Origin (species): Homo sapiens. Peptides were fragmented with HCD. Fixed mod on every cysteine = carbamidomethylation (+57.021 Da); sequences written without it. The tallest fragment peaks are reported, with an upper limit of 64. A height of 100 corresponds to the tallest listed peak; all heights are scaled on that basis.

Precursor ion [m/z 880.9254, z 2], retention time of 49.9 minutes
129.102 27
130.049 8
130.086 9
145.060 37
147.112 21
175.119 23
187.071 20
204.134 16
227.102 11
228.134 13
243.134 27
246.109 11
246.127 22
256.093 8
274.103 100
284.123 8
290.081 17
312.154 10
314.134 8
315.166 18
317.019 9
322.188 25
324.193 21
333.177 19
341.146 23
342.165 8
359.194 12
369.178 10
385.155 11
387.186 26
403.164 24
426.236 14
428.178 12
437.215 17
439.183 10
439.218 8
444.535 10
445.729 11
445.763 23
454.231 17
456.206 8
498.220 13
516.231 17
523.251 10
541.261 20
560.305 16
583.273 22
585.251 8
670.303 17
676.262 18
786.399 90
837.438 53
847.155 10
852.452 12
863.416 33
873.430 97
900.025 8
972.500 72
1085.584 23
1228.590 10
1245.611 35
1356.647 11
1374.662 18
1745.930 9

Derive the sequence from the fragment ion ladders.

Precursor m/z 880.9254 at 2+ works out to 1759.836 Da neutral mass.

y fragments, read from the C-terminus, starting with one water and one proton (19.018):
y1 147.112: +128.094 = K
y2 204.134: +57.022 = G
y3 333.177: +129.043 = E
y5 560.305: +227.128 = a gap consistent with A + R, or L/I + N, or Q + V
y7 786.399: +226.094 = a gap consistent with E + P
y8 873.430: +87.031 = S
y9 972.500: +99.070 = V
y10 1085.584: +113.084 = L/I
y11 1245.611: +160.027 = C(+57.02)
y12 1374.662: +129.051 = E
Step from the last y ion to MH+: 386.18 = an open gap

Take a proton (1.007) as the start and read the b series from the N-terminus:
b2 145.060: +144.053 = a gap consistent with G + S
b3 274.103: +129.043 = E
b4 387.186: +113.083 = L/I
b5 516.231: +129.045 = E
b6 676.262: +160.031 = C(+57.02)

That gives <gap 144.053>ELECLVS<gap 226.094><gap 227.128>EGK; these steps do not settle the rest. L is written for L/I.

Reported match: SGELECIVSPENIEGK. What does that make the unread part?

144.053 Da is SG, whose residues add up to 144.053.
226.094 Da is PE, whose residues add up to 226.095.
227.128 Da is NI, whose residues add up to 227.127.
The whole peptide comes to 1759.830 Da, against 1759.836 measured.

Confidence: confident
Fragment matches:
- y1-H2O, 129.102
- y1-NH3, 130.086
- b2, 145.060
- y1, 147.112
- int GE, 187.071
- y2, 204.134
- int PE, 227.102
- int NI, 228.134
- int EL, 243.134
- a3, 246.109
- b3-H2O, 256.093
- b3, 274.103
- int EC, 290.081
- int SPE, 314.134
- y3-H2O, 315.166
- y3, 333.177
- int PEN, 341.146
- a4, 359.194
- b4-H2O, 369.178
- int LEC-H2O, 385.155
- b4, 387.186
- int LEC, 403.164
- int SPEN, 428.178
- y8^2+, 437.215
- int PENI, 454.231
- b5-H2O, 498.220
- b5, 516.231
- y5, 560.305
- int PENIE, 583.273
- b6, 676.262
- y7, 786.399
- y8, 873.430
- y9, 972.500
- y10, 1085.584
- y11-NH3, 1228.590
- y11, 1245.611
- y12-H2O, 1356.647
- y12, 1374.662